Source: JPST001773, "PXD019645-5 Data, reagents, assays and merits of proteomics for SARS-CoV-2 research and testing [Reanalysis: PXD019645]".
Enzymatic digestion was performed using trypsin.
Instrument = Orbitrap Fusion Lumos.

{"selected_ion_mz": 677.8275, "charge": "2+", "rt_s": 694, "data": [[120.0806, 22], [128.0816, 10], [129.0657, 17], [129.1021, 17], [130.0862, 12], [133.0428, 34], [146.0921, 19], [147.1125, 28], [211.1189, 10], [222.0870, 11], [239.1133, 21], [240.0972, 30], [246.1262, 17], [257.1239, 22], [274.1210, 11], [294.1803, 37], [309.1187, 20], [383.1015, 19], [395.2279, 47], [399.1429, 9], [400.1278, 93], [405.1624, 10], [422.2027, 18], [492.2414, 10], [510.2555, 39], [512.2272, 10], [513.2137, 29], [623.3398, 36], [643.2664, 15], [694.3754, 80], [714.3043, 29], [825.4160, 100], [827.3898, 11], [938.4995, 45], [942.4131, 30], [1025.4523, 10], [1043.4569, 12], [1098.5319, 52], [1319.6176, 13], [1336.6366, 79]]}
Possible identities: {"QQC(cam)LMALDTFK": 0.99}
PTMs: carbamidomethylation on C3
Calculated monoisotopic mass: 1353.6421 Da
Precursor mass error: -1.2 ppm
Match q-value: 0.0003
Observed mass: 1353.640 Da
Order not fixed by the main ion series: none
Identified fragments: immonium F at 120.0806, y1-H2O at 129.1021, y1-NH3 at 130.0862, immonium C(cam) at 133.0428, y1 at 147.1125, b2-H2O at 239.1133, b2-NH3 at 240.0972, int C(cam)L-CO at 246.1262, b2 at 257.1239, int C(cam)L at 274.1210, y2 at 294.1803, y3 at 395.2279, b3-H2O at 399.1429, b3-NH3 at 400.1278, int C(cam)LM at 405.1624, y4-H2O at 492.2414, y4 at 510.2555, b4-H2O at 512.2272, b4-NH3 at 513.2137, y5 at 623.3398, b5-H2O at 643.2664, y6 at 694.3754, b6-H2O at 714.3043, y7 at 825.4160, b7-H2O at 827.3898, y8 at 938.4995, b8-H2O at 942.4131, b9-H2O at 1043.4569, y9 at 1098.5319